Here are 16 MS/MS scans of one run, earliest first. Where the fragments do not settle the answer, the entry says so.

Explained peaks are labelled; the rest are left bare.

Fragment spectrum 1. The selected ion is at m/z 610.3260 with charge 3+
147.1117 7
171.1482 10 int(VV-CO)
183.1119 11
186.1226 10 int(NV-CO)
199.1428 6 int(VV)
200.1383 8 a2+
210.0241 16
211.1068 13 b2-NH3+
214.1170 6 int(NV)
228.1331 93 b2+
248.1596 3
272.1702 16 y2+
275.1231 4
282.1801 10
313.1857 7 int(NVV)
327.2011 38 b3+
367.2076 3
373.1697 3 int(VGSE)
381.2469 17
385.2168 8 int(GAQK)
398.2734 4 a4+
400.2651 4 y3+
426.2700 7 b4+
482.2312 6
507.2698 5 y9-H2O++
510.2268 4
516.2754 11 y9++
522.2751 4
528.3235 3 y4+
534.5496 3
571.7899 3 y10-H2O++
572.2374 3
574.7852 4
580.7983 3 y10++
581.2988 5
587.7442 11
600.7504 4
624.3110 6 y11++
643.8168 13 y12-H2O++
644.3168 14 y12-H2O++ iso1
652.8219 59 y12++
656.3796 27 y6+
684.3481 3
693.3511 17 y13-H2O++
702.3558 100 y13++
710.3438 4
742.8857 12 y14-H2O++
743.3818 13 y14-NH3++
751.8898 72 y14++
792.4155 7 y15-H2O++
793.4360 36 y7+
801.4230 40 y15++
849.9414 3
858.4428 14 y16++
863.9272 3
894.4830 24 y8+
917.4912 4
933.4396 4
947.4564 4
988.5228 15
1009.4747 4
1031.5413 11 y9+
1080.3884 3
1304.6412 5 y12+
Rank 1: LNVVVGSEHTHGAQKPR
Posterior probability: 99%

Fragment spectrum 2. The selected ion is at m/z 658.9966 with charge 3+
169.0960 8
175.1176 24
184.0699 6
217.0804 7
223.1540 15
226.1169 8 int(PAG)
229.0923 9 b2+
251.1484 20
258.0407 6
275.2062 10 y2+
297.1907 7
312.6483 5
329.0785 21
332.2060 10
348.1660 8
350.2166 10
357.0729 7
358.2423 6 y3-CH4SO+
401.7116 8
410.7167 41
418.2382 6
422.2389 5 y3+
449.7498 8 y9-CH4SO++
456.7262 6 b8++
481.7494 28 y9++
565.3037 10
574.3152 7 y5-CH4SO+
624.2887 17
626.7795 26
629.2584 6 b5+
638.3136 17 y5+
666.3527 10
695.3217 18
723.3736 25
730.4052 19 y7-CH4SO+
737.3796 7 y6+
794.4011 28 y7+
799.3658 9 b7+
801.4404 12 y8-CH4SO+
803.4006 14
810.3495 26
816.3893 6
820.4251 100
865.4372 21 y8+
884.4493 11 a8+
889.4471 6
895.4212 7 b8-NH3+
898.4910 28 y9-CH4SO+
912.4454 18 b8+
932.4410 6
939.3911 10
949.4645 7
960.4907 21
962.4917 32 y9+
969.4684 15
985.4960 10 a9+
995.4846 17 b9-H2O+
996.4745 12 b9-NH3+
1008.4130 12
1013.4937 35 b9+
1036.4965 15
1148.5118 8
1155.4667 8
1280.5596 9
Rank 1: NNEN[Deamidated]RVALTPAGVSEM[Oxidation]KK
Posterior probability: 70%
Also possible: NN[Deamidated]ENRVALTPAGVSEM[Oxidation]KK [15%]; N[Deamidated]NENRVALTPAGVSEM[Oxidation]KK [10%]
Same sequence; the site is what is uncertain.

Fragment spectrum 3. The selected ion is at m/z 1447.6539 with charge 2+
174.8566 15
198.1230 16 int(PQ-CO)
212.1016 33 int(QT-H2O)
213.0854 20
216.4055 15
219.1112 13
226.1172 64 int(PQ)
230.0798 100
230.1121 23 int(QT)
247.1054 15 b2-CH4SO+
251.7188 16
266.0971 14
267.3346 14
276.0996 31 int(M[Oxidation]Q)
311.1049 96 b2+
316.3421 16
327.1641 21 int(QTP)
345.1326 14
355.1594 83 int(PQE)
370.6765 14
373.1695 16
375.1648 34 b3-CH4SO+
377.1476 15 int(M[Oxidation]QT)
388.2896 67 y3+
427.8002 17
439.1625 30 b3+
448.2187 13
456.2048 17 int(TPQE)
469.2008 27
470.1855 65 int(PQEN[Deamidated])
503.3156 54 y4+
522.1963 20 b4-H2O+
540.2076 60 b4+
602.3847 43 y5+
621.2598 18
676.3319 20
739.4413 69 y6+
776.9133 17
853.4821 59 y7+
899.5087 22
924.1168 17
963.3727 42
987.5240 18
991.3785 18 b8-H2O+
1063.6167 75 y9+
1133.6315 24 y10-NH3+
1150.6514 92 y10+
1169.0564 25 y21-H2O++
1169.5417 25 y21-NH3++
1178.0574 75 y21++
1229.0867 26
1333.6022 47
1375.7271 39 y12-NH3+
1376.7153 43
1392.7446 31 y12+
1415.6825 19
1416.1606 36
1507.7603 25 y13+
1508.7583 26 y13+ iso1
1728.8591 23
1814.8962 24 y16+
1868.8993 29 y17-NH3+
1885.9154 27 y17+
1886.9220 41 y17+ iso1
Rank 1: YM[Oxidation]QTPQEN[Deamidated]ASGYDQNSPINHVDKLK
Posterior probability: 75%
Also possible: YM[Oxidation]QTPQ[Deamidated]ENASGYDQNSPINHVDKLK [10%]

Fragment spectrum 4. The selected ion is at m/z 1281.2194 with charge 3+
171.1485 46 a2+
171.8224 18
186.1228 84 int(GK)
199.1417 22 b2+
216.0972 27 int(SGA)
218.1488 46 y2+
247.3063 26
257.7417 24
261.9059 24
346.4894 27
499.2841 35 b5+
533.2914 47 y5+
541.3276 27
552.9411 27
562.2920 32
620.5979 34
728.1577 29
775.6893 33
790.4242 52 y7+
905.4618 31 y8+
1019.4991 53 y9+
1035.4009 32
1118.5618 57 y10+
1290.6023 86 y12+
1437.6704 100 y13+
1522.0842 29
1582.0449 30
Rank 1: VVGKDEFNNAC[Carbamidomethyl]AC[Carbamidomethyl]SAAC[Carbamidomethyl]SSGAM[Oxidation]VFGDVNDKESEVAK isolated at M+2
Posterior probability: 90%

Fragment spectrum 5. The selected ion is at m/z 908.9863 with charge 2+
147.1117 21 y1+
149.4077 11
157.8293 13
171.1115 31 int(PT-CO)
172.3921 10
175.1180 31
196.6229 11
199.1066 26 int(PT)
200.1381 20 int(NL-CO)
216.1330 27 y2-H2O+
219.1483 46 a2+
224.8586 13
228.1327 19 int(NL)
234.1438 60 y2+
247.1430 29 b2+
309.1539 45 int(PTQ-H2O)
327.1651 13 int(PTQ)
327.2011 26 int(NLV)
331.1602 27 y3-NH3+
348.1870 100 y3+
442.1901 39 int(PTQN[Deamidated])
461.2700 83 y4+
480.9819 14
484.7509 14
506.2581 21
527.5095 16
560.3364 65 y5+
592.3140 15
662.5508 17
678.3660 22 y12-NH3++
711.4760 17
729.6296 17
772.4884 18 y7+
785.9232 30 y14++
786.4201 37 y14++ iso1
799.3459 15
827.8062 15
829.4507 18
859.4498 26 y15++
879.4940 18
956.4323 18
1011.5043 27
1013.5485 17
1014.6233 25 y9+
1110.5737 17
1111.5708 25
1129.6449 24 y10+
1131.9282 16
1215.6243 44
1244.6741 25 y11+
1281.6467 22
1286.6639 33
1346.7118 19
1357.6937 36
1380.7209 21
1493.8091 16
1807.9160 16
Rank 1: VFPTQN[Deamidated]DKNLVVINSK
Posterior probability: 98%

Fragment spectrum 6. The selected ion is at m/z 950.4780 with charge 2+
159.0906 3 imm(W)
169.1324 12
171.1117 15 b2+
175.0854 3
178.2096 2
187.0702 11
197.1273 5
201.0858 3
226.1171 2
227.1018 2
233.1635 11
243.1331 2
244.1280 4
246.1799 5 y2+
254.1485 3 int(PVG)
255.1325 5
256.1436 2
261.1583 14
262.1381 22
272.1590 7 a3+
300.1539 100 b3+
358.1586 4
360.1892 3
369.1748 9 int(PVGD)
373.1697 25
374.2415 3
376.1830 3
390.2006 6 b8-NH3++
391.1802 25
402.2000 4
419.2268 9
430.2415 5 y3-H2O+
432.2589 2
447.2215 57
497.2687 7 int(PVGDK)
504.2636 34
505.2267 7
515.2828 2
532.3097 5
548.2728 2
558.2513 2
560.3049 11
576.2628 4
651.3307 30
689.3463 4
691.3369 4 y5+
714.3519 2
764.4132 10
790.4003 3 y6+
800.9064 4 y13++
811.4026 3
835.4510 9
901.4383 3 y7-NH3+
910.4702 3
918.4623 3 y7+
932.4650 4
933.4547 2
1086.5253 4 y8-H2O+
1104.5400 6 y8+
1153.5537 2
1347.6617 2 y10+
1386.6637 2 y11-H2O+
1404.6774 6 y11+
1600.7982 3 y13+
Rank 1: VAEPVGDKWQVNEW[Oxidation]VK
Posterior probability: 55%

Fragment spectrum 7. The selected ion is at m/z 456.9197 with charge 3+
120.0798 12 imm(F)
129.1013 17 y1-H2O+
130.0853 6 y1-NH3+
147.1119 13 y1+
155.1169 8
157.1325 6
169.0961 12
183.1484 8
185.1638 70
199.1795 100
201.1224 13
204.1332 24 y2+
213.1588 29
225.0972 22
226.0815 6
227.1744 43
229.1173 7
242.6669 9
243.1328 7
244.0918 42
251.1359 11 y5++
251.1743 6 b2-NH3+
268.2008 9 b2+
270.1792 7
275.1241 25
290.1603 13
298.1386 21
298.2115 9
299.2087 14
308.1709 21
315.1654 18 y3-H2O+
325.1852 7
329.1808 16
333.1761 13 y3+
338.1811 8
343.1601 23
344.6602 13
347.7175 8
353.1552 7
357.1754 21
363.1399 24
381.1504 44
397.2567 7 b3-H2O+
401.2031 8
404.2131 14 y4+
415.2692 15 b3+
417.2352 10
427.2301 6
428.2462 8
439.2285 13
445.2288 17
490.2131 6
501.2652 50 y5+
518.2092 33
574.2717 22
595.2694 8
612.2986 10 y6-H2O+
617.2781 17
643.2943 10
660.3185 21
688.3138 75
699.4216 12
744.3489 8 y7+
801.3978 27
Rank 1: [Delta:H(2)C(2)]-IKFPINEPAEGK
Posterior probability: 85%

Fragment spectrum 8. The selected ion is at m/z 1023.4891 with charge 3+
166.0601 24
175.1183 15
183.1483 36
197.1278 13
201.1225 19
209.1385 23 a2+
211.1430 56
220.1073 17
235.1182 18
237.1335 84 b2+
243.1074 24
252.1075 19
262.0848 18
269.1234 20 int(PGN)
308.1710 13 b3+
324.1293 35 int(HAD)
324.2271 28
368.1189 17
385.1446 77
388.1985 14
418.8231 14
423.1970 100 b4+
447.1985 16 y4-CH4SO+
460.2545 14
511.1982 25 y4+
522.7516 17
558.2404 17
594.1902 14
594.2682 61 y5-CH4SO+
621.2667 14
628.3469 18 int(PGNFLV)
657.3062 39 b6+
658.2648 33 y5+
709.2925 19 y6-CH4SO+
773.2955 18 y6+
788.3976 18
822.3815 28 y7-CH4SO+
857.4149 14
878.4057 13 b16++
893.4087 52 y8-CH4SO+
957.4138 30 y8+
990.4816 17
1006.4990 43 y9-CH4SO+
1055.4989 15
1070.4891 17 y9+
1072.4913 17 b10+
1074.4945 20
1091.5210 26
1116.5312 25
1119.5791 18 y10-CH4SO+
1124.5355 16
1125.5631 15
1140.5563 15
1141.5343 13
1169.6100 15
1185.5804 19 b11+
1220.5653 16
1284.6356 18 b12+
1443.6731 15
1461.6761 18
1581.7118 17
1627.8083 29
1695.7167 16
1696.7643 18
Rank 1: VHADPHPGNFLVNDQNQLIALDFGC[Carbamidomethyl]M[Oxidation]K isolated at M+2
Posterior probability: 98%

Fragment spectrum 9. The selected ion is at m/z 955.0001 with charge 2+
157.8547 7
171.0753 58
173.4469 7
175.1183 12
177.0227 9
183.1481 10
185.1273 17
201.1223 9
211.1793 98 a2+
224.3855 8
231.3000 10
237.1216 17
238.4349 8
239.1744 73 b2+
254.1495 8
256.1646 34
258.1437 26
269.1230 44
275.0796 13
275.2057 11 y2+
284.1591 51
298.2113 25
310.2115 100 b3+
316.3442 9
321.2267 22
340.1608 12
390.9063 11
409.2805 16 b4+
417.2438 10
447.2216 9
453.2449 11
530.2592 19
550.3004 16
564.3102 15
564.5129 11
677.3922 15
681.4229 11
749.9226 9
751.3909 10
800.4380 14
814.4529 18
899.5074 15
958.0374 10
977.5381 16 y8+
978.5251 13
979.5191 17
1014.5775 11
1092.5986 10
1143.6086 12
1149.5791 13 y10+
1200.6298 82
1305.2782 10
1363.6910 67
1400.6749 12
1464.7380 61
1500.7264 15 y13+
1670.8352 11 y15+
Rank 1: [Delta:H(2)C(2)]-VIAVTSYGDNFQEAIKK
Posterior probability: 40%

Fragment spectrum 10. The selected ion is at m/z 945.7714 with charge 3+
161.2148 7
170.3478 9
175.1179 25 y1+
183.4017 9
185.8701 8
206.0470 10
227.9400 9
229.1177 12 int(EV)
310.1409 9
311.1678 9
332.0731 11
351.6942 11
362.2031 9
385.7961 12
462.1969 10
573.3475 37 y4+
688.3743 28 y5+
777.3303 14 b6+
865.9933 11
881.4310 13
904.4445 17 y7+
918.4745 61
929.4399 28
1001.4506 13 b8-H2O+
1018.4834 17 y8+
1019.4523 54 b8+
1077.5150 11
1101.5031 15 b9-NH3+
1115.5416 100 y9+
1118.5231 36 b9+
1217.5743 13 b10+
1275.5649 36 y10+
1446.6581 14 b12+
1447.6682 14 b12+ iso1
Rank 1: NNFYHTLEVVDNIC[Carbamidomethyl]PNTDDVWLR isolated at M+1
Posterior probability: 99%

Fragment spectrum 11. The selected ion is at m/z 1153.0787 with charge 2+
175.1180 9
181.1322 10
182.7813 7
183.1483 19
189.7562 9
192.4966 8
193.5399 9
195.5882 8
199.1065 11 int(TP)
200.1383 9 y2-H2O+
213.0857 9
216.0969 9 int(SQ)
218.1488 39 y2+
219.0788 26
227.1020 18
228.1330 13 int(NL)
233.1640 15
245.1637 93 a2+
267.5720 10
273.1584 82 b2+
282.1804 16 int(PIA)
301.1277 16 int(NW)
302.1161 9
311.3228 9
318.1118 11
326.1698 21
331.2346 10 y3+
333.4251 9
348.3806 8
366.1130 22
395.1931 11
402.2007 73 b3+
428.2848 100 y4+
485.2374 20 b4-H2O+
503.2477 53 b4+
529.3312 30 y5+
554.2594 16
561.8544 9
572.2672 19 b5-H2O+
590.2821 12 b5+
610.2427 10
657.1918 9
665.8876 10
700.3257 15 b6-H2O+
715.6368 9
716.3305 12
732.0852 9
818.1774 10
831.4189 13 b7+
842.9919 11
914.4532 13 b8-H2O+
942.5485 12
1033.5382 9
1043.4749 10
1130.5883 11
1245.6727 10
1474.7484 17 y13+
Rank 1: [Delta:H(2)C(2)]-VFETSQITETSNWNLTPIAK
Posterior probability: 90%

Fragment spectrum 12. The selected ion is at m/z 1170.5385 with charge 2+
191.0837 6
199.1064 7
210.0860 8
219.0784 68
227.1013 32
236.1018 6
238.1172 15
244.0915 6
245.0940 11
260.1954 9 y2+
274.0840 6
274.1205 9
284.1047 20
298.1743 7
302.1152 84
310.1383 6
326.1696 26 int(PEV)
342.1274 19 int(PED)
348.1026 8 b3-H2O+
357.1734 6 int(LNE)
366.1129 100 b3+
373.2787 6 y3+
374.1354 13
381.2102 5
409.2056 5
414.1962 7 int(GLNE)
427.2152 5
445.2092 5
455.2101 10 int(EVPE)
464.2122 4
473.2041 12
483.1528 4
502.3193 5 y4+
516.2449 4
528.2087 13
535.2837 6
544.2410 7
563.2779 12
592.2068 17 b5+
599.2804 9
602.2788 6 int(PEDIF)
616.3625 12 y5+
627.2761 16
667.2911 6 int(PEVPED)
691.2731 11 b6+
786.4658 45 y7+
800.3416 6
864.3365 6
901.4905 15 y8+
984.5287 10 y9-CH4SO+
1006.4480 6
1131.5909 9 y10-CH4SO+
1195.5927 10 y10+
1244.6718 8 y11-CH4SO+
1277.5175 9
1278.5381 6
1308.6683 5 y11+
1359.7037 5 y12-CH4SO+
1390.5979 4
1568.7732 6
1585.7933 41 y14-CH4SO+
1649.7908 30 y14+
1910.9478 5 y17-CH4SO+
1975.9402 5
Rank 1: MAM[Dioxidation]PEVPEDIFM[Oxidation]DGLNELLK
Posterior probability: 75%
Also possible: M[Dioxidation]AMPEVPEDIFM[Oxidation]DGLNELLK [10%]
Same sequence; the site is what is uncertain.

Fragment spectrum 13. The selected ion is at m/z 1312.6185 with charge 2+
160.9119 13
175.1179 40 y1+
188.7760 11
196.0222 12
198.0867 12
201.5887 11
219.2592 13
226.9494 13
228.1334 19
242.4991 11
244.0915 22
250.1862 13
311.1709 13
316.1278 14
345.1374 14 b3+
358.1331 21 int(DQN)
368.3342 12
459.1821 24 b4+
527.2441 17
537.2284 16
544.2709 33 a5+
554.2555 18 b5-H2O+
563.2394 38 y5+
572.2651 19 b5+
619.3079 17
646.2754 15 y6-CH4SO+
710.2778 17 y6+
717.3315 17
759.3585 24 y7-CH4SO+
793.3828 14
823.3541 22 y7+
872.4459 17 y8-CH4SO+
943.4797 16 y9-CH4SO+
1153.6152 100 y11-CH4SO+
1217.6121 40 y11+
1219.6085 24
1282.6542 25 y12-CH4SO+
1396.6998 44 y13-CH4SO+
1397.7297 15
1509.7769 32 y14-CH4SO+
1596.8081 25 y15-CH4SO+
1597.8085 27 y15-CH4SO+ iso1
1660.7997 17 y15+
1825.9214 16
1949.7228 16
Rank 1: TDQNIYDLSLNEPLAIIM[Oxidation]GSEDR isolated at M+1
Posterior probability: 85%
Also possible: TDQNIYDLSLN[Deamidated]EPLAIIM[Oxidation]GSEDR [5%]
The extra dalton could be deamidation or an isotope peak.

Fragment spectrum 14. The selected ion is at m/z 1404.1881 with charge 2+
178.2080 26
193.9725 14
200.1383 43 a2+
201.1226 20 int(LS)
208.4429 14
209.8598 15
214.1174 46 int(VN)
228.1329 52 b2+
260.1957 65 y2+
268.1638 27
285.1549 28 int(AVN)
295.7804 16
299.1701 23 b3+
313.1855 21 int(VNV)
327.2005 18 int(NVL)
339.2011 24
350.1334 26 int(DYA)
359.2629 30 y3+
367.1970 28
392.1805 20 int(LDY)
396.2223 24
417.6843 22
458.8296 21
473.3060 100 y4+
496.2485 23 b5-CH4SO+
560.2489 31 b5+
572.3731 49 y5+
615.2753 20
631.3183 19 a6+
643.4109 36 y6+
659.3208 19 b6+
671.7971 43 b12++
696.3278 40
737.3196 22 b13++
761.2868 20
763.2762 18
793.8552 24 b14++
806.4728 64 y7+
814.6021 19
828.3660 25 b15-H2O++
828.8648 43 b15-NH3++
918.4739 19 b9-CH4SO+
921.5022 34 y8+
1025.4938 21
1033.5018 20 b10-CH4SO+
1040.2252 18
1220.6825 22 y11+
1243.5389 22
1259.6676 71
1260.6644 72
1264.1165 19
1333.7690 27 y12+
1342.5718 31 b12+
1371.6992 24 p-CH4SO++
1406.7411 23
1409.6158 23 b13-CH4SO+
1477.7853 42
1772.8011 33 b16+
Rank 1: NIANM[Oxidation]VVHSDMNMLSVLDYAVNVLK isolated at M+1
Posterior probability: 98%

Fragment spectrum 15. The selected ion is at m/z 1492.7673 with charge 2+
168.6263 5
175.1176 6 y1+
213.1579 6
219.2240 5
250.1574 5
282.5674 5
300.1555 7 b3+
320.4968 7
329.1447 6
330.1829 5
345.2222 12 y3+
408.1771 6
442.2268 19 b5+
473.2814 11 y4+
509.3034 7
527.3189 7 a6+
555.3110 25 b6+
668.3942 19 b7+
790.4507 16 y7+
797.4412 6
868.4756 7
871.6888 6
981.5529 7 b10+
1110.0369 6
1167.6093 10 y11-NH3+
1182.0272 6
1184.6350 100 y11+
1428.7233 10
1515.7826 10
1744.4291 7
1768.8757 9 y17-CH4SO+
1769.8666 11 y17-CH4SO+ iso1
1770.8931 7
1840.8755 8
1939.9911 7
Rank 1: GEIAAIIIEAVAGNM[Oxidation]GC[Carbamidomethyl]IPPAEGFLQGLR isolated at M+1
Posterior probability: 90%

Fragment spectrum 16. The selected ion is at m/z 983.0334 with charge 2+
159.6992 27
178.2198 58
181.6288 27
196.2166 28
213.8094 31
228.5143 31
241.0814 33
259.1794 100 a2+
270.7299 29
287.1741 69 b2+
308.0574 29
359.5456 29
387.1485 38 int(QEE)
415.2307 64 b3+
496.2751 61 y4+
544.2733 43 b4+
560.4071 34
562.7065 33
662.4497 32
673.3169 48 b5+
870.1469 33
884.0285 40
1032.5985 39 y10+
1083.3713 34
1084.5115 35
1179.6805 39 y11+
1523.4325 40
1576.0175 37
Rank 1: [Delta:H(2)C(2)]-IFQEEIFGPVLAVTTFK
Posterior probability: 40%

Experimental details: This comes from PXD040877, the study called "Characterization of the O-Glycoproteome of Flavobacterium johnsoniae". The sample derives from Flavobacterium johnsoniae UW101. Sample conditions: strain: UW101; material: soluble fraction; extract: SDS-PAGE gel bands, trypsin digest. The peptides result from digestion with trypsin. Spectra were acquired on Orbitrap Fusion Lumos.